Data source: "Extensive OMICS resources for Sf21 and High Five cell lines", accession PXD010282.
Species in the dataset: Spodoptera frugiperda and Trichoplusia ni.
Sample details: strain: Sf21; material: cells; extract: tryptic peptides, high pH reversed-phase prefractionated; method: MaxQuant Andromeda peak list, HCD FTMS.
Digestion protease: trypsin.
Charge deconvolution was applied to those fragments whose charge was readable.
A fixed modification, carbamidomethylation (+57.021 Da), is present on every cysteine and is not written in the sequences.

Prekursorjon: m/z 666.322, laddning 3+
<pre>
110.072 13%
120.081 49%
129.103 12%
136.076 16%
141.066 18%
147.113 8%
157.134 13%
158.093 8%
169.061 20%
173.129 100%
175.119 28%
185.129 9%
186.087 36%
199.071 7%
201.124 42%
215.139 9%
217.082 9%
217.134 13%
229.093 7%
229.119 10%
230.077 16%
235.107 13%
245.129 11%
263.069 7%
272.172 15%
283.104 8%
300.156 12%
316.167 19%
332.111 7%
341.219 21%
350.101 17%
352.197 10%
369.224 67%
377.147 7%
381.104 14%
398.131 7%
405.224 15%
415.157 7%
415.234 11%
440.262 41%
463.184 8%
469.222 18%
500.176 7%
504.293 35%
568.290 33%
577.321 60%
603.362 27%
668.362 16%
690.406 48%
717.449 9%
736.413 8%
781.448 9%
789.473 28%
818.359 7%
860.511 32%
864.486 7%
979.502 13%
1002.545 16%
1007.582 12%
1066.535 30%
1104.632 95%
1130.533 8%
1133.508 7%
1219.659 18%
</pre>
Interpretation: ANNDFSEDPFAVLHAPPR
How sure: 99%
Molecular formula: C89H129N25O28
Theoretical neutral mass: 1995.9439 Da
Residues whose order the peaks leave open: A1-N2, N3-D4, F5-E7
Identified fragments:
m/z 175.119: y1
m/z 272.172: y2
m/z 369.224: y3
m/z 440.262: y4
m/z 577.321: y5
m/z 690.406: y6
m/z 789.473: y7
m/z 860.511: y8
m/z 1007.582: y9
m/z 504.293: y9(2+)
m/z 1104.632: y10
m/z 1219.659: y11
m/z 186.087: b2
m/z 415.157: b4
m/z 352.197: y3-NH3
m/z 169.061: b2-NH3
m/z 283.104: b3-NH3
m/z 398.131: b4-NH3
m/z 158.093: a2
m/z 199.071: SE-H2O internal
m/z 217.082: SE internal
m/z 217.134: PF-CO internal
m/z 229.093: NN internal
m/z 230.077: ND internal
m/z 235.107: FS internal
m/z 245.129: PF internal
m/z 316.167: PFA internal
m/z 332.111: SED internal
m/z 377.147: NDF internal
m/z 415.234: PFAV internal
m/z 110.072: immonium H
m/z 120.081: immonium F